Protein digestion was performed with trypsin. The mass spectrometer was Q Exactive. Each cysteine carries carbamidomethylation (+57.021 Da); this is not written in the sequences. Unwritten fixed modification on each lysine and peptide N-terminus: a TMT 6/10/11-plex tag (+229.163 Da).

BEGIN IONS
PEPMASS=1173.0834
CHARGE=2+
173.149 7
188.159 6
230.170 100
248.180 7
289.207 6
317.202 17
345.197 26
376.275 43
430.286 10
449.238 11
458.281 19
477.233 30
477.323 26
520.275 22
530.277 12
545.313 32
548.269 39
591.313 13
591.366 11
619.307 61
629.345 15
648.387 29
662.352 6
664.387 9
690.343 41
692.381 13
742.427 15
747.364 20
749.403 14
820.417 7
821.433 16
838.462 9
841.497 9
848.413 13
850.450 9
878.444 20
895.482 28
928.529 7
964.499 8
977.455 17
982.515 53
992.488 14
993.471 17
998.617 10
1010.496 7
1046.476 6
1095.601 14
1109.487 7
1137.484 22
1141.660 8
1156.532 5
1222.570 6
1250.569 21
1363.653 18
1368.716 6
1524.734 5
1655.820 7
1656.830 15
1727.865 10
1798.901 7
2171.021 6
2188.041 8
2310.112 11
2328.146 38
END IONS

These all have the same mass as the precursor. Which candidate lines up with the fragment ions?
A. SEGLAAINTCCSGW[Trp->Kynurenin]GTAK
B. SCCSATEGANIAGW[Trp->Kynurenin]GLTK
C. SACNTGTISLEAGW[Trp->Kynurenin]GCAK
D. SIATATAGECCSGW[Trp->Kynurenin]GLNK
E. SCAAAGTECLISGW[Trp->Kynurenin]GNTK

Selected: E, SCAAAGTECLISGW[Trp->Kynurenin]GNTK.

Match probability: 0.90
Fragment matches: {"230.170": "tag ion", "619.307": "b4", "982.515": "y7", "376.275": "y1", "690.343": "b5", "548.269": "b3", "477.233": "b2", "648.387": "y4", "895.482": "y6", "477.323": "y2", "520.275": "a3", "1137.484": "b9", "1250.569": "b10", "747.364": "b6", "1363.653": "b11", "977.455": "b8", "317.202": "b1", "821.433": "y5-NH3", "1095.601": "y8", "848.413": "b7", "591.313": "a4", "449.238": "a2", "591.366": "y3", "838.462": "y5", "964.499": "y7-H2O", "820.417": "a7", "1109.487": "a9", "1655.820": "y13", "662.352": "a5", "1368.716": "y10", "289.207": "a1", "1222.570": "a10"}